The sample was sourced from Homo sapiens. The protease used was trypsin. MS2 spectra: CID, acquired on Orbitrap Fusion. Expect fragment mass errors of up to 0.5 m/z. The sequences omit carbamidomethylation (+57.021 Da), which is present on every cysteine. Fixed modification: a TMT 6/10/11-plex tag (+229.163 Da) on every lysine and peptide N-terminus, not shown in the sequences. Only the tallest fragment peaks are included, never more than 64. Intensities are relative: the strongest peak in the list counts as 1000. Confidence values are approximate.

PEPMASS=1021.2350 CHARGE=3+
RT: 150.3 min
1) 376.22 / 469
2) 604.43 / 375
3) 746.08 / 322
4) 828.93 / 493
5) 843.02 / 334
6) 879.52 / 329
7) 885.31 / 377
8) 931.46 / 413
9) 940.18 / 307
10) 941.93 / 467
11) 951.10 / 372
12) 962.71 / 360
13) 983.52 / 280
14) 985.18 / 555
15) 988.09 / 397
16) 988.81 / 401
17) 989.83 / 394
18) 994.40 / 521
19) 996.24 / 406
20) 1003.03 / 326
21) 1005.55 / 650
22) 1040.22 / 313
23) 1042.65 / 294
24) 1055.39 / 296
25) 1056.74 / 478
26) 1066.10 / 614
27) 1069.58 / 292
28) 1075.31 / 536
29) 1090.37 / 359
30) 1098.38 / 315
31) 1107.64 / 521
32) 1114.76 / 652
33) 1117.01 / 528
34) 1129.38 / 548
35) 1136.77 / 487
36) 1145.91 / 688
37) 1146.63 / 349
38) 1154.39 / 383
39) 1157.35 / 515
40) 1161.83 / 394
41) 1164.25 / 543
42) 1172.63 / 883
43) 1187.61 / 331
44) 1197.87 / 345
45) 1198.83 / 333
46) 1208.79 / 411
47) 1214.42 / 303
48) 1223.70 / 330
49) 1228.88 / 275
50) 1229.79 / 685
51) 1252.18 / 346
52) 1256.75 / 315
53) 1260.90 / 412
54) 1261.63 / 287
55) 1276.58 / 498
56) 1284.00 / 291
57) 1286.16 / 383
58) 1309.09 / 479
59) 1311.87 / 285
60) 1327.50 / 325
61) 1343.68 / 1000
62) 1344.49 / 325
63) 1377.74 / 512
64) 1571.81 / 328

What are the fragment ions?
y1 at 376.22 | y3 at 604.43 | y6 at 931.46 | y8 at 1161.83 | y9 at 1276.58 | y10 at 1377.74 | y12 at 1571.81 | y16 2+ at 994.40 | b9 at 1146.63 | b12 2+ at 746.08 | b14 2+ at 843.02 | b16 2+ at 951.10 | b18 2+ at 1066.10 | b19 2+ at 1117.01 | b21 2+ at 1229.79 | b22 2+ at 1286.16

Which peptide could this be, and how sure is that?
QGVTPLHLASQEGHTDMVTLLLDK
Conf.: near certain

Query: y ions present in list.
y1, y3, y6, y8, y9, y10, y12 and y16.

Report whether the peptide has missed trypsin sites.
Zero.

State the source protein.
Ankyrin-2 (ANK2, Q01484), residues 661 to 684.